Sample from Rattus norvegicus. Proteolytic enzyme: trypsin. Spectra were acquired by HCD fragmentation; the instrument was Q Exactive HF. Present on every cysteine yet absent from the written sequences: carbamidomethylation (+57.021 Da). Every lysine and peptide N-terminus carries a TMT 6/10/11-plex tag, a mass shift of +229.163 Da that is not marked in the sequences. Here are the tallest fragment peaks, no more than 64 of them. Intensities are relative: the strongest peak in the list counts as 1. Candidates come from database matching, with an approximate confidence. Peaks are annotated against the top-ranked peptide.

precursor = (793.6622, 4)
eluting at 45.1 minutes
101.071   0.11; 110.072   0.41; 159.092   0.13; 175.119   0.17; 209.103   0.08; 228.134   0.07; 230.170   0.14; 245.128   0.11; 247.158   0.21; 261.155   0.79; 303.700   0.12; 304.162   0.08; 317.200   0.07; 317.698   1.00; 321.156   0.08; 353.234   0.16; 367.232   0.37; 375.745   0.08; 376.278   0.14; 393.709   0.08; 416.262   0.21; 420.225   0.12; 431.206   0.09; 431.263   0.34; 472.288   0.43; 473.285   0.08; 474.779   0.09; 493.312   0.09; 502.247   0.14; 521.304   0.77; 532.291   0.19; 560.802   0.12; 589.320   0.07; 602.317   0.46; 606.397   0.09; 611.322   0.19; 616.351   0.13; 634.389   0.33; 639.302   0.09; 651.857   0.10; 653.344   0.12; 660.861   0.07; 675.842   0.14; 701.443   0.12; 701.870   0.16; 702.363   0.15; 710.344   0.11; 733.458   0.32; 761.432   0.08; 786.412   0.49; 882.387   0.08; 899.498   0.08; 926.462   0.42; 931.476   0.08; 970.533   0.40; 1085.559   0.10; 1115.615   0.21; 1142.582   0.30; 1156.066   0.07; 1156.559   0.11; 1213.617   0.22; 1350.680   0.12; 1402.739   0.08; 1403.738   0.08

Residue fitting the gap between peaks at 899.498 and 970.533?
The interval measures 71.035 and matches alanine (A), residue mass 71.037.

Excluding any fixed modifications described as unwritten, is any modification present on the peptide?
Yes. Reportable: deamidation on N19.

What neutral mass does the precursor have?
3170.620 Da, the result of (m/z minus 1.00728) times 4.

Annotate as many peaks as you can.
175.119 (y1 +R), 416.262 (y3 +QI), 786.412 (y7), 393.709 (y7++), 899.498 (y8 +I), 970.533 (y9 +A), 1085.559 (y10 +N[+0.9840]), 1142.582 (y11 +G), 1213.617 (y12 +A), 1350.680 (y13 +H), 675.842 (y13++), 926.462 (y17++), 1156.066 (y22++), 521.304 (b3 +GPH), 261.155 (b3++), 634.389 (b4 +L), 317.698 (b4++), 733.458 (b5 +V), 367.232 (b5++), 431.263 (b6++ +Q), 474.779 (b7++ +S), 532.291 (b8++ +D), 560.802 (b9++ +G), 611.322 (b10++ +T), 660.861 (b11++ +V), 702.363 (y14-H2O++), 651.857 (b11-H2O++), 493.312 (a3), 606.397 (a4), 209.103 (int AH), 228.134 (int VQ), 245.128 (int PF), 431.206 (int PFW), 502.247 (int PFWA), 639.302 (int PFWAH), 710.344 (int PFWAHA), 101.071 (immonium Q), 110.072 (immonium H), 159.092 (immonium W), 230.170 (tag ion), 1156.559 (y22++ M+1)

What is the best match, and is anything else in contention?
GPHLVQSDGTVPFWAHAGN[+0.9840]AIPSADQIR (99%)

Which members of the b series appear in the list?
b3, b4, b5, b6, b7, b8, b9, b10 and b11.

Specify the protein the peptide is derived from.
Protein ERGIC-53 (Lman1, Q62902), residues 62 to 89.

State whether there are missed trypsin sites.
None were missed.